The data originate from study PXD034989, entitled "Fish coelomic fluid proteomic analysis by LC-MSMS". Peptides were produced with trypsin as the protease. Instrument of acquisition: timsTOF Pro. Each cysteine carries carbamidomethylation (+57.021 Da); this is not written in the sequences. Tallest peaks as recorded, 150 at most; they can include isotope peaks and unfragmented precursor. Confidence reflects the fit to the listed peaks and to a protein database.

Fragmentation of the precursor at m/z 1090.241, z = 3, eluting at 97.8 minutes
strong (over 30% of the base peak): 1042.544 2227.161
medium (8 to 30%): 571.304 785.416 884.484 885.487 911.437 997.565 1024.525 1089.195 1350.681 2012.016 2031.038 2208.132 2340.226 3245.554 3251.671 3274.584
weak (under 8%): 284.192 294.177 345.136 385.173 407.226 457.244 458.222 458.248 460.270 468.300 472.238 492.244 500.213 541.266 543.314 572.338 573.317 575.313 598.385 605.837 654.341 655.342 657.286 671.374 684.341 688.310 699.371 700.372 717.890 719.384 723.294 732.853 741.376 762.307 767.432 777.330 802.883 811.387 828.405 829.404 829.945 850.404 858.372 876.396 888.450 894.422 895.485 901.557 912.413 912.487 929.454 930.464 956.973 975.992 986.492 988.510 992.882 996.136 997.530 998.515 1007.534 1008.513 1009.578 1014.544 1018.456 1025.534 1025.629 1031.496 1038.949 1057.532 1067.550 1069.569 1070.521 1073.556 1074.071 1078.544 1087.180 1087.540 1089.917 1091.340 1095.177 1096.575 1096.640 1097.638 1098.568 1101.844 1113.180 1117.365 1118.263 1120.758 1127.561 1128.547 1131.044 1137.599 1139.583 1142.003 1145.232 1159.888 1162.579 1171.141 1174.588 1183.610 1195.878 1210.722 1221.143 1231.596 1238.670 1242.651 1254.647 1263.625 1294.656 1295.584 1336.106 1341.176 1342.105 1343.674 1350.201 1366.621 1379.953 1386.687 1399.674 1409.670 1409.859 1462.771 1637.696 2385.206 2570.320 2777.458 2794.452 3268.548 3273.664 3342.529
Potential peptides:
- TENLIQETLPVGSLDSNTM(+15.99)LVLVNTIYFK | high, 99%
From protein: Antithrombin-III (serpinc1, A0A8D0D527) | Location: 209-237 | Precursor neutral mass: 3267.701 Da
Identified fragments:
294.18,y2
457.24,y3
671.37,y5
785.42,y6
884.48,y7
997.57,y8
1096.64,y9
829.95,y14(2+)
2031.04,y18
2227.16,y20
2340.23,y21
1221.14,y22(2+)
2570.32,y23
1462.77,y26(2+)
345.14,b3
458.22,b4
571.30,b5
699.37,b6
828.41,b7
929.45,b8
1042.54,b9
1139.58,b10
1238.67,b11
2385.21,b22
654.34,y5-NH3
1341.18,y24-NH3(2+)
811.39,b7-NH3
911.44,b8-H2O
912.41,b8-NH3
1024.53,b9-H2O
2208.13,b21-CH4SO
2794.45,b26-H2O
543.31,a5
1014.54,a9
472.24,internal IQET
492.24,internal NTIY
458.25,y3+i
655.34,y5-NH3+i
700.37,b6+i
829.40,b7+i
885.49,y7+i
1025.53,b9-H2O+i
1097.64,y9+i